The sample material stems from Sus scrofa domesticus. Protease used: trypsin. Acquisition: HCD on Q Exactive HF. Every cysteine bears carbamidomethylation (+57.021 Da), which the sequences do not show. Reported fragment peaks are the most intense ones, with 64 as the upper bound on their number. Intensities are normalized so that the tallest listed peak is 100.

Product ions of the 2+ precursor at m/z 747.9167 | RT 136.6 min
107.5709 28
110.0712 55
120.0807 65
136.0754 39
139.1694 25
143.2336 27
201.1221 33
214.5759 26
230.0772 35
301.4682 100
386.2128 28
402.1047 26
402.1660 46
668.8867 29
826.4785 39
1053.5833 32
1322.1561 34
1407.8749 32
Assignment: DNVLNLEVVLPGGR
Reliability: toss-up
Runners-up: -
Precursor neutral mass: 1493.819 Da
Fragment annotation:
- 826.4785: y8
- 230.0772: b2
- 386.2128: y4